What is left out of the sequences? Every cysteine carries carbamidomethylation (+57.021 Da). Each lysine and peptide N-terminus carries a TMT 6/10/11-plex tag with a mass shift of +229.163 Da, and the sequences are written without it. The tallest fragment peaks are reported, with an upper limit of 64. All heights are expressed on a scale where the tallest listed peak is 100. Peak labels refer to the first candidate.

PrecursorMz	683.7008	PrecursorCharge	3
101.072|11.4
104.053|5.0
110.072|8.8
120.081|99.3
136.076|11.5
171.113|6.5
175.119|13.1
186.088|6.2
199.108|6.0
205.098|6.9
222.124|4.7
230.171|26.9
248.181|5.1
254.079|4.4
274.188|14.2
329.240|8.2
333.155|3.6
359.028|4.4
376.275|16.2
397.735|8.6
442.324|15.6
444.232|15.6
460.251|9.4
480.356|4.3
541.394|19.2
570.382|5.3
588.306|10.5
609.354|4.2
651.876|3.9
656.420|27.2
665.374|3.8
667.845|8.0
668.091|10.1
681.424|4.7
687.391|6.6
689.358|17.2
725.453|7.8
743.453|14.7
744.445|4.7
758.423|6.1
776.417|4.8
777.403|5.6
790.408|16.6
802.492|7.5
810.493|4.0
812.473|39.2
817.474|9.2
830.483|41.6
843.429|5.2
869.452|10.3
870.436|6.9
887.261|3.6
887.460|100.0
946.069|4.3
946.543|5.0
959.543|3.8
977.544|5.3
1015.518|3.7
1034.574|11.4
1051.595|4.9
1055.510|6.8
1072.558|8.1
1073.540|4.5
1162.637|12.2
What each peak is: 887.460 (y8) | 120.081 (imm. F) | 830.483 (b6) | 812.473 (b6-H2O) | 656.420 (b4) | 230.171 (tag ion) | 541.394 (b3) | 689.358 (y6) | 790.408 (y7) | 444.232 (y8++) | 442.324 (b2) | 743.453 (b5) | 274.188 (y2) | 175.119 (y1) | 1162.637 (b9) | 1034.574 (b8) | 101.072 (imm. Q) | 588.306 (y5) | 869.452 (y8-H2O) | 460.251 (y4) | 329.240 (b1) | 802.492 (a6) | 205.098 (int FG) | 870.436 (y8-NH3) | 1055.510 (y10-NH3) | 171.113 (int PT-CO) | 186.088 (int GQ) | 199.108 (int PT) | 977.544 (b7) | 959.543 (b7-H2O) | 1015.518 (y9) | 333.155 (int FGQ)
Candidate peptides:
#1 VLVDSSFGQPTTQGEVR: secure
Modified residues: only the fixed ones; Molecular formula: C86[13C]4H146N23[15N]O30; Monoisotopic mass: 2048.0741 Da; Precursor error: +3.1 ppm; Matched intensity: 75%; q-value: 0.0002

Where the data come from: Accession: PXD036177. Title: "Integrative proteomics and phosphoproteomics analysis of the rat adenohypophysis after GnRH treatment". organism=Rattus norvegicus. Conditions of this sample: material: adenohypophysis; multiplexed conditions: negative control and GnRH (gonadorelin) treated. Enzymatic digestion was performed using trypsin. Mass spectrometer Q Exactive HF, fragmentation HCD.